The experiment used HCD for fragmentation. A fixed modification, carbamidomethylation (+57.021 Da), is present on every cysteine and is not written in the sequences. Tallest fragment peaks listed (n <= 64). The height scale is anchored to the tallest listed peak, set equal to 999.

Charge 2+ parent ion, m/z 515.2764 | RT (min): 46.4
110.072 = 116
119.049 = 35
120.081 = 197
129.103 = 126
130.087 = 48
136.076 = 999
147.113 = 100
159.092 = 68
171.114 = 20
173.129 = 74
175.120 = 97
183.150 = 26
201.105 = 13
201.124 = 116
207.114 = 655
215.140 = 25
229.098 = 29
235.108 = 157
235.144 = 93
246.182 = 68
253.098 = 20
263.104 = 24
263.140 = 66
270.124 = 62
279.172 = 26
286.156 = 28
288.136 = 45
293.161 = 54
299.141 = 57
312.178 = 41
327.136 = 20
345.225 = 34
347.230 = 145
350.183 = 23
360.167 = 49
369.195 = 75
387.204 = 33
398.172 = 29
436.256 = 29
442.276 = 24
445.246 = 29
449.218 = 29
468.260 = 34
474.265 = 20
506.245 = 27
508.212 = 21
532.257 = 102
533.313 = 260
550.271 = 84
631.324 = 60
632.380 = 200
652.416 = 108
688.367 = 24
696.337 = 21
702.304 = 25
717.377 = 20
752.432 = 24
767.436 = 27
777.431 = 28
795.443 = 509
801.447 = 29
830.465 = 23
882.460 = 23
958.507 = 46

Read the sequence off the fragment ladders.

Taking the precursor at m/z 515.2764 with its charge of 2+, we get a neutral mass of 1028.538 Da.

y ladder, starting at 19.018 for water plus a proton, read from the C-terminus:
y1 147.113: +128.095 = K
y2 246.182: +99.069 = V
y3 347.230: +101.048 = T
y4 533.313: +186.083 = W
y5 632.380: +99.067 = V
y6 795.443: +163.063 = Y
y7 958.507: +163.064 = Y
Delta mass, final y ion to intact peptide (MH+): 71.04 = A

b series, N-terminal end first, starting from the mass of a proton (1.007):
b2 235.108: +234.101 = tentatively A + Y, or F + S, or H + P, order unknown
b3 398.172: +163.064 = Y

Spectrum assigned to AYYVWTVK (calc. 1028.533 Da).

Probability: 0.99
Ions assigned:
imm Y: 136.076
a_2: 207.114
y_6: 795.443
y_4: 533.313
y_5: 632.380
b_2: 235.108
y_3: 347.230
y_1-H2O: 129.103
internal TV: 201.124
y_1: 147.113
internal YV-CO: 235.144
internal YVWT: 550.271
internal VWT-H2O: 369.195
internal TV-CO: 173.129
y_2: 246.182
imm W: 159.092
internal YV: 263.140
internal WT-H2O: 270.124
internal YY-CO: 299.141
y_1-NH3: 130.087
y_7: 958.507
internal WT: 288.136
internal VWT: 387.204
internal YVW: 449.218
b_3: 398.172
internal VW: 286.156
y_6-H2O: 777.431
internal YY: 327.136